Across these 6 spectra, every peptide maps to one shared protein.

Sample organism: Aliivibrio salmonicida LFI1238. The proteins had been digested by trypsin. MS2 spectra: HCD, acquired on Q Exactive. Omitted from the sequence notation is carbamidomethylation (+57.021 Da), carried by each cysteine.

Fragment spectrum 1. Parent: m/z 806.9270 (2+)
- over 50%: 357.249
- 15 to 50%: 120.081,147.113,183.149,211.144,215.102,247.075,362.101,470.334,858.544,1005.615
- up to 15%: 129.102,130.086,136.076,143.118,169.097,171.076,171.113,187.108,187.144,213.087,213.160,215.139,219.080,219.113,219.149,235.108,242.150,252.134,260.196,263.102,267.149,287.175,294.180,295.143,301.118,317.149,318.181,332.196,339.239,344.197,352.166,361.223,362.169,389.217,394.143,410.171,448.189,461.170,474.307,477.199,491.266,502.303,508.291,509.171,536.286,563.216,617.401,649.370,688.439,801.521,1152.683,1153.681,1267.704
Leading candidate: VDMDFFGLAFLPIK [99%]
Peak annotations: {"120.081": "imm. F", "129.102": "y1-18", "130.086": "y1-17", "143.118": "int(GL-28)", "147.113": "y1", "171.113": "int(GL)", "183.149": "int(LP-28)", "187.108": "a2", "211.144": "int(LP)", "215.102": "b2", "219.080": "int(DM-28)", "219.113": "int(AF)", "235.108": "int(DF-28)", "242.150": "int(GLA)", "247.075": "int(DM)", "260.196": "y2", "263.102": "int(DF)", "267.149": "int(FF-28)", "295.143": "int(FF)", "318.181": "int(FGL)", "332.196": "int(LAF)", "339.239": "y3-18", "352.166": "int(FFG)", "357.249": "y3", "362.101": "int(DMD)", "389.217": "int(FGLA)", "394.143": "int(MDF)", "410.171": "int(DFF)", "461.170": "b4", "470.334": "y4", "509.171": "int(DMDF)", "617.401": "y5", "688.439": "y6", "801.521": "y7", "858.544": "y8", "1005.615": "y9", "1152.683": "y10", "1153.681": "y10 iso1", "1267.704": "y11"}

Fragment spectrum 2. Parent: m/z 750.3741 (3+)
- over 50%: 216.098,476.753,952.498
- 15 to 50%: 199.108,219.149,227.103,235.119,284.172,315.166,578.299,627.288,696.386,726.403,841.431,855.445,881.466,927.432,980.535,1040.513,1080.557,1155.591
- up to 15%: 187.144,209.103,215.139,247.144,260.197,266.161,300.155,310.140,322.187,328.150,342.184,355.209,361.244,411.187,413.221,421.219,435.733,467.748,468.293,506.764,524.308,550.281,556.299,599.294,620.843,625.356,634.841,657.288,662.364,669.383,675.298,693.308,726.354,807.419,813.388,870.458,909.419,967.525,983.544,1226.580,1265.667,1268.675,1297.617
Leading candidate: VFNEHVSNLEGAPETTYTIK [99%]
Peak annotations: {"219.149": "a2", "247.144": "b2", "260.197": "y2", "300.155": "int(LEG)", "310.140": "int(PET-18)", "328.150": "int(PET)", "361.244": "y3", "467.748": "y8-18^2", "476.753": "y8^2", "524.308": "y4", "599.294": "a5", "625.356": "y5", "627.288": "b5", "693.308": "int(PETTYT)", "726.354": "b6", "726.403": "y6", "813.388": "b7", "855.445": "y7", "909.419": "b8-18", "927.432": "b8", "952.498": "y8", "1040.513": "b9", "1080.557": "y10", "1226.580": "b11", "1297.617": "b12"}
Probable second peptide in the scan: TNVPHIHAIGDIVGQPMLAHK [z=3] - b2 216.098, y2 284.172, b3 315.166, y3 355.209, y4 468.293, b6 662.364, y6 696.386, b8 870.458, y8 881.466, y9 980.535, b9 983.544, b11 1155.591, y12 1265.667, b12 1268.675

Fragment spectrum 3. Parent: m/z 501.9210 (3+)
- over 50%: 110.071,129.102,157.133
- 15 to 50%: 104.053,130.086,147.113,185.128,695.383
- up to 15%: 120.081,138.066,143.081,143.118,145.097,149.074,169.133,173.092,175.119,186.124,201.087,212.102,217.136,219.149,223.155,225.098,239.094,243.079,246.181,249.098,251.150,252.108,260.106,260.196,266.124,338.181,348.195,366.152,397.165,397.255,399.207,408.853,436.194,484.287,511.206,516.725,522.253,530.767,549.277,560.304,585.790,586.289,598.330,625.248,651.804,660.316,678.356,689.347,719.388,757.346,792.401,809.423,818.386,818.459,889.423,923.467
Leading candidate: ALMQHNNPNSHIK [99%]
Peak annotations: {"104.053": "imm. M", "110.071": "imm. H", "129.102": "y1-18", "130.086": "y1-17", "147.113": "y1", "157.133": "a2", "185.128": "b2", "212.102": "int(NP)", "223.155": "int(HI-28)", "225.098": "int(SH)", "251.150": "int(HI)", "252.108": "int(HN)", "260.106": "int(MQ)", "260.196": "y2", "266.124": "int(QH)", "338.181": "int(SHI)", "348.195": "y6^2", "366.152": "int(HNN)", "397.165": "int(MQH)", "397.255": "y3", "436.194": "int(PNSH)", "484.287": "y4", "511.206": "int(MQHN)", "522.253": "y9-17^2", "530.767": "y9^2", "549.277": "int(PNSHI)", "585.790": "y10-18^2", "586.289": "y10-17^2", "598.330": "y5", "651.804": "y11-17^2", "660.316": "y11^2", "678.356": "y6-17", "695.383": "y6", "792.401": "y7-17", "809.423": "y7", "923.467": "y8"}

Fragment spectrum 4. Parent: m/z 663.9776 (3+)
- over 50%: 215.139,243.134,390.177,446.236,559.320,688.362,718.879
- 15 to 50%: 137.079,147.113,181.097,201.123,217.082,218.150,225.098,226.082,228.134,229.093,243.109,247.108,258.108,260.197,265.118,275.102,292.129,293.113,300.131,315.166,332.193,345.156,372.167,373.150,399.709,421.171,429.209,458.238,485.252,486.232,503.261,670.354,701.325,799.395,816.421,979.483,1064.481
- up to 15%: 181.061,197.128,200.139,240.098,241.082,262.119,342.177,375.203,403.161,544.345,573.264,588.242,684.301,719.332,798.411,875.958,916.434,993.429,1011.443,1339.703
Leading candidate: QNFISEYEYQEINNAK [99%]
Peak annotations: {"147.113": "y1", "200.139": "y2-18", "201.123": "y2-17", "215.139": "int(EI-28)", "217.082": "int(SE)", "218.150": "y2", "225.098": "b2-18", "226.082": "b2-17", "228.134": "int(IN)", "229.093": "int(NN)", "240.098": "int(QE-18)", "243.109": "b2", "243.134": "int(EI)", "258.108": "int(QE)", "262.119": "int(NF)", "265.118": "int(EY-28)", "275.102": "int(EY-18)", "292.129": "int(YQ)", "293.113": "int(EY)", "300.131": "int(NNA)", "315.166": "y3-17", "332.193": "y3", "342.177": "int(INN)", "372.167": "b3-18", "373.150": "b3-17", "375.203": "int(NFI)", "390.177": "b3", "399.709": "y7-18^2", "403.161": "int(EYQ-18)", "421.171": "int(EYQ)", "429.209": "y4-17", "446.236": "y4", "485.252": "b4-18", "486.232": "b4-17", "503.261": "b4", "559.320": "y5", "573.264": "b5-17", "670.354": "y6-18", "688.362": "y6", "701.325": "b6-18", "719.332": "b6", "798.411": "y7-18", "799.395": "y7-17", "816.421": "y7", "979.483": "y8", "993.429": "b8-18", "1011.443": "b8"}

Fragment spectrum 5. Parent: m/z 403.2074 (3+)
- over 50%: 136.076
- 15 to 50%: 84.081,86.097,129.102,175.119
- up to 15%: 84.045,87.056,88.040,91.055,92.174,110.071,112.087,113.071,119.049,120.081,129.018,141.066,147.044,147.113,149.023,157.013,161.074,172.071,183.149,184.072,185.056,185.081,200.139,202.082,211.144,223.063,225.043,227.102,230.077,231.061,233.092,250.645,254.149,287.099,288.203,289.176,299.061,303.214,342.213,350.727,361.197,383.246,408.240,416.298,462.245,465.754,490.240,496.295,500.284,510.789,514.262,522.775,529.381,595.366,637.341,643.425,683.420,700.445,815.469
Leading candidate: YNDDGNLIKR [99%]
Peak annotations: {"84.081": "imm. K-17", "86.097": "imm. L/I", "87.056": "imm. N", "88.040": "imm. D", "112.087": "imm. R-17", "136.076": "imm. Y", "172.071": "int(GN)", "175.119": "y1", "200.139": "y3-17^2", "202.082": "int(ND-28)", "230.077": "int(ND)", "231.061": "int(DD)", "287.099": "int(DGN)", "303.214": "y2", "342.213": "y6-17^2", "350.727": "y6^2", "408.240": "y7^2", "416.298": "y3", "465.754": "y8^2", "514.262": "y9-17^2", "522.775": "y9^2", "529.381": "y4", "643.425": "y5", "683.420": "y6-17", "700.445": "y6", "815.469": "y7"}

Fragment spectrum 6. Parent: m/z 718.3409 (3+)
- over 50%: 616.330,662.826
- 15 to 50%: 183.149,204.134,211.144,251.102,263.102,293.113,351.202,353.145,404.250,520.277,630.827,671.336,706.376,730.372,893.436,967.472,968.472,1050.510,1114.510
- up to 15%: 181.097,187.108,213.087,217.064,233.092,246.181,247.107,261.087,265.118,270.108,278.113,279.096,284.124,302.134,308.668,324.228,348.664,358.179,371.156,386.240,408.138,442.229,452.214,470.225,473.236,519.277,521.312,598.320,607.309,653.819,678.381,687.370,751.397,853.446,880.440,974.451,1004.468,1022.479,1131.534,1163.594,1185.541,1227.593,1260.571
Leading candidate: KYLDSVFDYEYNPDGTVK [99%]
Peak annotations: {"187.108": "int(SV)", "213.087": "int(PD)", "246.181": "y2", "251.102": "int(DY-28)", "263.102": "int(FD)", "265.118": "int(YE-28)", "270.108": "int(PDG)", "278.113": "int(YN)", "279.096": "int(DY)", "284.124": "int(DSV-18)", "293.113": "int(YE)", "302.134": "int(DSV)", "308.668": "y6^2", "371.156": "int(PDGT)", "386.240": "y4-18", "404.250": "y4", "408.138": "int(DYE)", "470.225": "int(PDGTV)", "519.277": "y5", "520.277": "b4", "598.320": "y6-18", "607.309": "b5", "616.330": "y6", "678.381": "a6", "706.376": "b6", "730.372": "y7", "853.446": "b7", "893.436": "y8", "968.472": "b8", "1004.468": "y9-18", "1022.479": "y9", "1114.510": "b9-17", "1131.534": "b9", "1185.541": "y10", "1260.571": "b10"}

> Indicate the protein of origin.
Exported protein (VSAL_II0969, B6ESN2).

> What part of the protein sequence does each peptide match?
KYLDSVFDYEYNPDGTVK (72-89), ALMQHNNPNSHIK (93-105), QNFISEYEYQEINNAK (109-124), VFNEHVSNLEGAPETTYTIK (133-152), YNDDGNLIKR (155-164), VDMDFFGLAFLPIK (258-271).

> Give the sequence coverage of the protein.
The protein has 321 residues and they cover 91 of them (28%).